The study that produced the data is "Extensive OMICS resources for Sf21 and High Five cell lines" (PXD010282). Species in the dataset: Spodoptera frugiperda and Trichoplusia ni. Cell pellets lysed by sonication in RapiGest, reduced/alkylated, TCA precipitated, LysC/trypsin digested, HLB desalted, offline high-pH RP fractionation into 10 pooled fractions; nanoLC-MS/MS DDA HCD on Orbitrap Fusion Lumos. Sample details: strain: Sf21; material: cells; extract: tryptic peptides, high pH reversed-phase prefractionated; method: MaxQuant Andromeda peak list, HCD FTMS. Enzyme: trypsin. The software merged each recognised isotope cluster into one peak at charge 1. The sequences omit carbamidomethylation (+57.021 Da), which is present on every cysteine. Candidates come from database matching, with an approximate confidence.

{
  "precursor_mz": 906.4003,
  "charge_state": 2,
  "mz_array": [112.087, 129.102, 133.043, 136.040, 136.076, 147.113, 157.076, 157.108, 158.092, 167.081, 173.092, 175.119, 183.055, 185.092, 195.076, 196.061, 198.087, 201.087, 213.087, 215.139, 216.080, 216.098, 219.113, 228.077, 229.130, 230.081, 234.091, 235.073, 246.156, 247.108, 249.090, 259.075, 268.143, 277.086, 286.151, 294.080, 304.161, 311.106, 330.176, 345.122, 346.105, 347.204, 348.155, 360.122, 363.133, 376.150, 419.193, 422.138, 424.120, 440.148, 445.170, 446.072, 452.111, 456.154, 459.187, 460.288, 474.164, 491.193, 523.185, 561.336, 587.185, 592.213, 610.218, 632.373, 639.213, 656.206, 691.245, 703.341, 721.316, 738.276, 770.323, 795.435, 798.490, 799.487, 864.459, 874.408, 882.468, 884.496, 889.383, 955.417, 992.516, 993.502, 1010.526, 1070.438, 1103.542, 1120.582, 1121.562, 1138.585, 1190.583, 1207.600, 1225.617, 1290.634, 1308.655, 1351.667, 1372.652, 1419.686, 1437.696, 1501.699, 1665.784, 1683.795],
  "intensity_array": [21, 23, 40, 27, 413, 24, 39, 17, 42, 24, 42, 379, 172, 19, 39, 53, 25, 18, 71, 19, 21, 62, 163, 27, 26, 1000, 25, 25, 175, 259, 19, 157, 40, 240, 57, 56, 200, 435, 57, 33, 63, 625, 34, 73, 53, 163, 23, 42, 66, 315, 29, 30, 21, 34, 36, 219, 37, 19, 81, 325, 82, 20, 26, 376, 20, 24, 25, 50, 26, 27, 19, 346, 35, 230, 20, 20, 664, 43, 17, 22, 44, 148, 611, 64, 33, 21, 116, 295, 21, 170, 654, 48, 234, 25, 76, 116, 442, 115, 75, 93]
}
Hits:
* YM[+15.9949]EM[+15.9949]SQQSYATITAR [confident]
Elemental formula: C75H118N20O28S2
Calculated mass: 1810.7866 Da
Precursor error: -0.3 ppm
Matched intensity: 72%
Neutral mass: 1810.786 Da
Fragment ions:
112.087,imm(R-NH3)
136.076,imm(Y)
157.108,y1-H2O
158.092,y1-NH3
173.092,int(AT)
175.119,y1
198.087,int(SQ-H2O)
215.139,int(TI)
216.098,int(SQ)
229.130,y2-NH3
235.073,int(M[+15.9949]S)
246.156,y2
247.108,b2-CH4SO
249.090,int(M[+15.9949]E-CO)
259.075,int(M[+15.9949]E-H2O)
277.086,int(M[+15.9949]E)
311.106,b2
330.176,y3-NH3
345.122,int(M[+15.9949]SQ-H2O)
347.204,y3
363.133,int(M[+15.9949]SQ)
376.150,b3-CH4SO
422.138,b3-H2O
424.120,int(M[+15.9949]EM[+15.9949])
440.148,b3
460.288,y4
491.193,int(M[+15.9949]SQQ)
523.185,b4-CH4SO
561.336,y5
587.185,b4
610.218,b5-CH4SO
632.373,y6
656.206,b5-H2O
738.276,b6-CH4SO
795.435,y7
864.459,y8-H2O
882.468,y8
992.516,y9-H2O
993.502,y9-NH3
1010.526,y9
1120.582,y10-H2O
1121.562,y10-NH3
1138.585,y10
1207.600,y11-H2O
1225.617,y11
1308.655,y12-CH4SO
1372.652,y12
1437.696,y13-CH4SO
1501.699,y13